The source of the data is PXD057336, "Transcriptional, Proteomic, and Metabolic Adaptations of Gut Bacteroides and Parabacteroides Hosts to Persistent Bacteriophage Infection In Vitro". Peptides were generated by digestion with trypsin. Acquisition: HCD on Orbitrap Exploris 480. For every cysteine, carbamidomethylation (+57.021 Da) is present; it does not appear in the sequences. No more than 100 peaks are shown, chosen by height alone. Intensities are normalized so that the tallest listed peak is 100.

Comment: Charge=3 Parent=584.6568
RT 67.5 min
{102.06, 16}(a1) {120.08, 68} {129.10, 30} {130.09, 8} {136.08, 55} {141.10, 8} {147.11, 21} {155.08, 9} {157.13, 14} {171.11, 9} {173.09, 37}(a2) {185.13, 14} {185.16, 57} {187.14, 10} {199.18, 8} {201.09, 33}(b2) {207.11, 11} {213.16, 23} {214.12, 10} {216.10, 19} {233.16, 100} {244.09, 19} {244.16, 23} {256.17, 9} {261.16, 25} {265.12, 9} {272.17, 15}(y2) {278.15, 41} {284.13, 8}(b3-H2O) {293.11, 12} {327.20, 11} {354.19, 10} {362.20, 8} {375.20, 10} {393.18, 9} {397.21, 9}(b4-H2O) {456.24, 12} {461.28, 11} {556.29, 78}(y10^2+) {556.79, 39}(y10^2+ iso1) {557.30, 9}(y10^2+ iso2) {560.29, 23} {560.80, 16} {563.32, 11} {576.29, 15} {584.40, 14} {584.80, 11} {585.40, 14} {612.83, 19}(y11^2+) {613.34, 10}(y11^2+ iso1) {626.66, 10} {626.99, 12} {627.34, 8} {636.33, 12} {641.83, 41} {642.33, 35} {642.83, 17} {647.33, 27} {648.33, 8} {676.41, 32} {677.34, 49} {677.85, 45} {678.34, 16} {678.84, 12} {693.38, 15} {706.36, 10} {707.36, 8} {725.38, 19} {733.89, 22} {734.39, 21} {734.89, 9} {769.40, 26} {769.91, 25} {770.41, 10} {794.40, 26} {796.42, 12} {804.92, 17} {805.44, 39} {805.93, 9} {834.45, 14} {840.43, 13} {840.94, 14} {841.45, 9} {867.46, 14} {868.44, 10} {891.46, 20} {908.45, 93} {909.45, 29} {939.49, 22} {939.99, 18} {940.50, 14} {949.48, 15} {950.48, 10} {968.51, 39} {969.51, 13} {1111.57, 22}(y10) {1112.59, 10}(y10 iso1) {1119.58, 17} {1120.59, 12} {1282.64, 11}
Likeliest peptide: EATILIPAGEIKDEPR
P(correct): 90%
Alternatives: -
Molecular formula: C77H130N20O26
Calculated mass: 1750.9465 Da
Precursor mass error: +1.2 ppm
Intensity explained: 15%
Bond coverage: 4 of 15
Order not shown by the fragments: E1-A2, T3-L5, P7-E14, P15-R16
Probable second peptide in the scan: IVNEPTAAALAYGIDKANKDMK (4+), giving y1 = 147.11; b2 = 213.16; y2 = 278.15; b3 = 327.20; y3 = 393.18; y6 = 706.36; b7 = 725.38; b8 = 796.42; y7 = 834.45; b9 = 867.46; y8 = 949.48; y10 = 1119.58; y11 = 1282.64